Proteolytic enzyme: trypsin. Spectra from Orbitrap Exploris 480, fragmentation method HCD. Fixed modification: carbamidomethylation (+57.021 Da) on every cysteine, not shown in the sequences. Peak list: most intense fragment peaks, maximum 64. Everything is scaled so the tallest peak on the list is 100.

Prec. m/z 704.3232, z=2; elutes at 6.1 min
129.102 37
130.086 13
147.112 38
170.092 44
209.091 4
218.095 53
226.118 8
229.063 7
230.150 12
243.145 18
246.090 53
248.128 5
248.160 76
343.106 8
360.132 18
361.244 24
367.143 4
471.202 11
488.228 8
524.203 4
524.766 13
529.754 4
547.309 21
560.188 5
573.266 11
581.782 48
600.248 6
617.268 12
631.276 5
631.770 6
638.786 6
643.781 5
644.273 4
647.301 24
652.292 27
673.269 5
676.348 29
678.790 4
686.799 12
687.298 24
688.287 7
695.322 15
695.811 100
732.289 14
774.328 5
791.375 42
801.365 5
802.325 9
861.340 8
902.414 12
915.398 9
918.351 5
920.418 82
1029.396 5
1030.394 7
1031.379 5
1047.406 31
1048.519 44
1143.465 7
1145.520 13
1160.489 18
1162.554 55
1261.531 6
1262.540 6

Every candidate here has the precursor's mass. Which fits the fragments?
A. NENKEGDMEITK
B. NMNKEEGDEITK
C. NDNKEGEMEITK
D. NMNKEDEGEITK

D fits best.

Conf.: 99%
Labelled peaks: 147.112 y1 +K; 248.160 y2 +T; 361.244 y3 +I; 547.309 y5 +GE; 676.348 y6 +E; 791.375 y7 +D; 920.418 y8 +E; 1048.519 y9 +K; 524.766 y9^2+; 1162.554 y10 +N; 581.782 y10^2+; 647.301 y11^2+ +M; 246.090 b2 +NM; 360.132 b3 +N; 488.228 b4 +K; 617.268 b5 +E; 732.289 b6 +D; 861.340 b7 +E; 918.351 b8 +G; 1047.406 b9 +E; 524.203 b9^2+; 1160.489 b10 +I; 1261.531 b11 +T; 631.276 b11^2+; 129.102 y1-H2O; 130.086 y1-NH3; 230.150 y2-H2O; 902.414 y8-H2O; 1145.520 y10-NH3; 573.266 y10-NH3^2+; 638.786 y11-NH3^2+; 229.063 b2-NH3; 343.106 b3-NH3; 471.202 b4-NH3; 600.248 b5-NH3; 1029.396 b9-H2O; 1143.465 b10-NH3; 218.095 a2; 695.322 precursor-H2O^2+; 695.811 precursor-NH3^2+; 243.145 internal NK; 1262.540 b11 13C